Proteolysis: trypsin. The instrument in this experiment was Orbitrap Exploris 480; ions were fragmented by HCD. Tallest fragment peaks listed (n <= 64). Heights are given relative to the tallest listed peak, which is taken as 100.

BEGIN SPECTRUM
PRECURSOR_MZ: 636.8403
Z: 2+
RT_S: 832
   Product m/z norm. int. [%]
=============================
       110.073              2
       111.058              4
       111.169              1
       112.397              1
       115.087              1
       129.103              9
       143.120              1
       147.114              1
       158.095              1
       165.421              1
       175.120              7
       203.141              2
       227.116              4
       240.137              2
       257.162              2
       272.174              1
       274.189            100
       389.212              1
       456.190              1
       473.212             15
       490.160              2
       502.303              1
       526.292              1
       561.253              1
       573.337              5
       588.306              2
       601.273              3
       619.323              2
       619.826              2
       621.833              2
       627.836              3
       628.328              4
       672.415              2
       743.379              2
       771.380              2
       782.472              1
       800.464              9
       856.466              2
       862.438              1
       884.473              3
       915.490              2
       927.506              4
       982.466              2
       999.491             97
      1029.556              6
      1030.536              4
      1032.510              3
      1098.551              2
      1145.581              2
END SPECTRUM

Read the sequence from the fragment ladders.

The uncharged mass of the precursor at m/z 636.8403 (2+) is 1271.666 Da.

y ions: C-terminus first, starting mass water plus a proton (19.018):
y1 175.120: +156.102 = R
y2 274.189: +99.069 = V
y3 389.212: +115.023 = D
y4 502.303: +113.091 = L/I
y5 573.337: +71.034 = A
y6 672.415: +99.078 = V
y7 800.464: +128.049 = Q
y8 915.490: +115.026 = D
Intact peptide (MH+) less the final y ion: 357.18 = an unresolved gap

Series: b; read from: N-terminus; start: a proton (1.007):
b(n) 473.212: +472.205 = an unresolved gap
b(n) 601.273: +128.061 = Q
b(n) 771.380: +170.107 = a gap, perhaps A + V, or G + L/I
b(n) 884.473: +113.093 = L/I
b(n) 999.491: +115.018 = D
b(n) 1098.551: +99.060 = V
How far from the last b ion to MH+ minus water? 156.11 = R

Putting the steps together: [gap 357.18]DQVALDVR. This is not a full sequence. Each L may be isoleucine.

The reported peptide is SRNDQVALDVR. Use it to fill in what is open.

357.18 = SRN (calculated 357.176)
Its calculated mass is 1271.658 Da, and the precursor gives 1271.666.

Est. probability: 99%
Interpreted peaks:
158.095	y1-NH3
175.120	y1
227.116	b2-NH3
257.162	y2-NH3
274.189	y2
389.212	y3
456.190	b4-NH3
473.212	b4
502.303	y4
573.337	y5
601.273	b5
627.836	prec-H2O^2+
628.328	prec-NH3^2+
672.415	y6
743.379	a7
771.380	b7
782.472	y7-H2O
800.464	y7
856.466	a8
884.473	b8
915.490	y8
982.466	b9-NH3
999.491	b9
1029.556	y9
1098.551	b10